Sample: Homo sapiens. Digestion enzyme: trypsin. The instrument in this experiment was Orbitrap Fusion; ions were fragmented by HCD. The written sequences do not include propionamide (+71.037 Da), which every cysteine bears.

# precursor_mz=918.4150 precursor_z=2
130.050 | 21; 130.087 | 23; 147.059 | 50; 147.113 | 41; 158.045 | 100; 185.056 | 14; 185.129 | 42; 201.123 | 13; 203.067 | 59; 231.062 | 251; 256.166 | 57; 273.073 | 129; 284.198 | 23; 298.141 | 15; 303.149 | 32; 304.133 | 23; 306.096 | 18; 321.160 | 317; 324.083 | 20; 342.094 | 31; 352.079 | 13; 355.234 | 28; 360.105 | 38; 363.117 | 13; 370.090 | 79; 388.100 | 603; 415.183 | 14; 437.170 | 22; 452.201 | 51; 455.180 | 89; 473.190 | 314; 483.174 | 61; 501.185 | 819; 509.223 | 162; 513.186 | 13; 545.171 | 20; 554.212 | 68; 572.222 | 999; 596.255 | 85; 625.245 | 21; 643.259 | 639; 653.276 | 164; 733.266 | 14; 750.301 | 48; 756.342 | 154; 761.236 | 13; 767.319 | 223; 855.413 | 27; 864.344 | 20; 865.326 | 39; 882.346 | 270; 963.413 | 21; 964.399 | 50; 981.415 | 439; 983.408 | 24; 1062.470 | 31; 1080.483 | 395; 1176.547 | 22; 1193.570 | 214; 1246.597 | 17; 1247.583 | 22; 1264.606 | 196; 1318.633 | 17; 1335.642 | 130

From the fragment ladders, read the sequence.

The neutral mass calculated from the precursor m/z 918.4150 and charge 2+ is 1834.815 Da.

y series, reading in from the C-terminus, initial value water plus a proton (19.018):
y1 147.113: +128.095 = K
y2 321.160: +174.047 = C(+71.04)
y3 452.201: +131.041 = M
y4 509.223: +57.022 = G
y5 596.255: +87.032 = S
y6 653.276: +57.021 = G
y7 767.319: +114.043 = N
y8 882.346: +115.027 = D
y9 981.415: +99.069 = V
y10 1080.483: +99.068 = V
y11 1193.570: +113.087 = L/I
y12 1264.606: +71.036 = A
y13 1335.642: +71.036 = A
Last y ion to whole peptide (MH+): 500.18 = an unresolved gap

Here is the b series, read from the N-terminus and starting from a proton (1.007):
b1 158.045: +157.038 = D with the terminal +42.01
b2 273.073: +115.028 = D
b3 388.100: +115.027 = D
b4 501.185: +113.085 = L/I
b5 572.222: +71.037 = A
b6 643.259: +71.037 = A
b7 756.342: +113.083 = L/I
b8 855.413: +99.071 = V

The matched sequence, (ac)-DDDIAALVVDNGSGMCK, has a theoretical mass of 1834.808 Da. Note that the steps do not separate L from I.

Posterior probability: 99%
Fragment assignments: 147.113 [y1]; 321.160 [y2]; 452.201 [y3]; 509.223 [y4]; 596.255 [y5]; 653.276 [y6]; 767.319 [y7]; 882.346 [y8]; 981.415 [y9]; 1080.483 [y10]; 1193.570 [y11]; 1264.606 [y12]; 1335.642 [y13]; 158.045 [b1]; 273.073 [b2]; 388.100 [b3]; 501.185 [b4]; 572.222 [b5]; 643.259 [b6]; 756.342 [b7]; 855.413 [b8]; 130.087 [y1-NH3]; 303.149 [y2-H2O]; 304.133 [y2-NH3]; 864.344 [y8-H2O]; 865.326 [y8-NH3]; 963.413 [y9-H2O]; 1062.470 [y10-H2O]; 1176.547 [y11-NH3]; 1246.597 [y12-H2O]; 1247.583 [y12-NH3]; 370.090 [b3-H2O]; 483.174 [b4-H2O]; 554.212 [b5-H2O]; 625.245 [b6-H2O]; 130.050 [a1]; 360.105 [a3]; 473.190 [a4]; 185.129 [int. IA]; 203.067 [int. DD-CO]; 231.062 [int. DD]; 256.166 [int. IAA]; 284.198 [int. ALV]; 306.096 [int. MC]; 355.234 [int. AALV]; 363.117 [int. GMC]; 415.183 [int. DDIA]